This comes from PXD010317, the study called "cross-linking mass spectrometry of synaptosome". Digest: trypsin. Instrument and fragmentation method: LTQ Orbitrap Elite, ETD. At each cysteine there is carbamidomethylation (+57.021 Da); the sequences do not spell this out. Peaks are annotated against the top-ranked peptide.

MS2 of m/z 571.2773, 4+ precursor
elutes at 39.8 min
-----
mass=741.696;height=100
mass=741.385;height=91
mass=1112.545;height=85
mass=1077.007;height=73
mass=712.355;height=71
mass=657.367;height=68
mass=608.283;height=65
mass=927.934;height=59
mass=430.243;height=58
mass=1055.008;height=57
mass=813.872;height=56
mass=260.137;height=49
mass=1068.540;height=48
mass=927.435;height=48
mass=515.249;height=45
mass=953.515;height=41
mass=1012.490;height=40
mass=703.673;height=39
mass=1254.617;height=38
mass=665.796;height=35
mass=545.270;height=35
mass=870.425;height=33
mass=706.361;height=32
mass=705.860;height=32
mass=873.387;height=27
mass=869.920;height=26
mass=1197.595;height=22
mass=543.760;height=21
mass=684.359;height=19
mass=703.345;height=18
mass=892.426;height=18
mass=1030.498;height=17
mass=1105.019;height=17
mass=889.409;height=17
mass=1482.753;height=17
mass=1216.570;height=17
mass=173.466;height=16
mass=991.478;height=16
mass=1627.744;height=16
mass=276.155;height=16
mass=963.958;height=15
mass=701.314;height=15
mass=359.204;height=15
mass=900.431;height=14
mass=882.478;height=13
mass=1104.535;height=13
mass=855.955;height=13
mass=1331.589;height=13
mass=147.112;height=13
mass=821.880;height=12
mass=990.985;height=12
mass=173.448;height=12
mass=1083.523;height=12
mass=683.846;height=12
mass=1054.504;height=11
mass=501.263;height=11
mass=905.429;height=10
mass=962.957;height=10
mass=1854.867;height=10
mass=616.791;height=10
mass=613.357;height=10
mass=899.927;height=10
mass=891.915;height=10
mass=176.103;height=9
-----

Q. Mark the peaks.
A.
| m/z | ion |
|---|---|
| 147.112 | y1 |
| 276.155 | y2 |
| 889.409 | y8 |
| 260.137 | z2 |
| 359.204 | z3 |
| 430.243 | z4 |
| 545.270 | z5 |
| 873.387 | z8 |
| 515.249 | z9++ |
| 543.760 | z10++ |
| 608.283 | z11++ |
| 665.796 | z12++ |
| 701.314 | z13++ |
| 813.872 | z15++ |
| 891.915 | z16++ |
| 1054.504 | z19++ |
| 703.345 | z19+++ |
| 176.103 | c2 |
| 501.263 | c5 |
| 657.367 | c6 |
| 882.478 | c8 |
| 953.515 | c9 |
| 1068.540 | c10 |
| 1197.595 | c11 |
| 1254.617 | c12 |
| 705.860 | c13++ |
| 741.385 | c14++ |
| 869.920 | c16++ |
| 927.435 | c17++ |
| 962.957 | c18++ |
| 1012.490 | c19++ |
| 1077.007 | c20++ |
| 1030.498 | z9+H |
| 1216.570 | z11+H |
| 1331.589 | z12+H |
| 1627.744 | z15+H |
| 706.361 | c13++ isotope |
| 870.425 | c16++ isotope |
| 927.934 | c17++ isotope |

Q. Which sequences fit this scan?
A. SADPIRQPADEGRACPDAVEK
Certainty: 99%

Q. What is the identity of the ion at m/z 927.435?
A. The annotation at m/z 927.435 is c17++, which stands for the first 17 residues (SADPIRQPADEGRACPD), charge 2+.

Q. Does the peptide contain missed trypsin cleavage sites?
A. Missed after R6 and R13; count 2.